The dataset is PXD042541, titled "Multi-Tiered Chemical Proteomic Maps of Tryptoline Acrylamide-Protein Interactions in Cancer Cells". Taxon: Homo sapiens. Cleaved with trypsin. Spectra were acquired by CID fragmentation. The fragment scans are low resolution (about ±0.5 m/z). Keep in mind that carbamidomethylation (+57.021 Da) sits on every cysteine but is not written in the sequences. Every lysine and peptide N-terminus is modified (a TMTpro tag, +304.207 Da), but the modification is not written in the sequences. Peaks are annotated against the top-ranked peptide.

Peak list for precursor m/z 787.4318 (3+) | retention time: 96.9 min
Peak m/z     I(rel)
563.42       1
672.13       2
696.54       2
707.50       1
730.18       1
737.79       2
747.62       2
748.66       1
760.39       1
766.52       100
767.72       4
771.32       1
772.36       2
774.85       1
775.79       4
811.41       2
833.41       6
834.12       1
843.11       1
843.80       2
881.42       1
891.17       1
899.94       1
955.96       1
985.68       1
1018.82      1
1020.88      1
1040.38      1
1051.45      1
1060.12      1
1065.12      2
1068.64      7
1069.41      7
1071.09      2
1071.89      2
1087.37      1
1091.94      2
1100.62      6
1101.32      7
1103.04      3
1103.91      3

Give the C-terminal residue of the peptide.
Arginine, i.e. R.

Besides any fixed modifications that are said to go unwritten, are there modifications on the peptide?
Yes, the peptide bears oxidation on M1.

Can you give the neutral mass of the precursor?
The m/z less the proton mass (1.00728), all multiplied by 3, is 2359.274 Da.

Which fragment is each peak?
775.79 y11^2+, 833.41 y12^2+ +D, 811.41 b4, 1100.62 y10-NH3, 766.52 y11-H2O^2+

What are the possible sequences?
M[+15.9949]EDDKVAEAAIQIFR - very high

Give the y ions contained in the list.
y11 and y12.

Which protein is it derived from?
Sister chromatid cohesion protein PDS5 homolog A (PDS5A, Q29RF7), residues 689 to 703.

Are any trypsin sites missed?
The chain stayed uncut after K5, which makes 1.

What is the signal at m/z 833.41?
m/z 833.41 is labelled y12^2+, which refers to the last 12 residues (DKVAEAAIQIFR), charge 2+.